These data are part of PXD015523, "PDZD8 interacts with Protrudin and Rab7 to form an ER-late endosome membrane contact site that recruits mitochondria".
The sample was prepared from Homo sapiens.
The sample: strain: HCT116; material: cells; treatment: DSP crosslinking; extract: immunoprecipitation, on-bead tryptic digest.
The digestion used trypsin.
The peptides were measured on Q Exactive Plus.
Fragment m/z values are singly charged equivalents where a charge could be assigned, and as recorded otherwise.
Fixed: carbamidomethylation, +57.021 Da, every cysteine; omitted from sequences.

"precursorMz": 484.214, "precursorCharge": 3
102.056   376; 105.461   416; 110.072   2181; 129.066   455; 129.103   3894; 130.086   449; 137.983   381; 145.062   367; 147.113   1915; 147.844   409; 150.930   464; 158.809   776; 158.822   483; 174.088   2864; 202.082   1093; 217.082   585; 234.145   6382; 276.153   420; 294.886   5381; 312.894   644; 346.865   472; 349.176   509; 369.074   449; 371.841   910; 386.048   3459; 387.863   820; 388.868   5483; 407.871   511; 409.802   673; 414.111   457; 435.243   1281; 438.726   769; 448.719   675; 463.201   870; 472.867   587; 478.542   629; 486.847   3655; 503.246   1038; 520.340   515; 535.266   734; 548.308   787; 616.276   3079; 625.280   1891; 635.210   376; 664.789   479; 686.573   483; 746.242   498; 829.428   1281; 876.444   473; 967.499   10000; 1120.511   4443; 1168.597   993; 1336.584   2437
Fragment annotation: y1 (147.113), y2 (234.145), y3 (349.176), y5 (548.308), y8 (876.444), y8^2+ (438.726), y9^2+ (503.246), y10 (1120.511), y11^2+ (625.280), y12 (1336.584), b2 (202.082), y1-18 (129.103), y1-17 (130.086), y11-18^2+ (616.276), a2 (174.088), precursor-17^3+ (478.542), E immonium (102.056)
Interpretation: NSEDEAQEAKDSK
Posterior probability: 0.99
Mods: none
Monoisotopic mass: 1449.6219 Da
Cleavages seen: 9 of 12
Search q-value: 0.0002
Protein match: NBAS subunit of NRZ tethering complex (NBAS, A2RRP1)
Species: Homo sapiens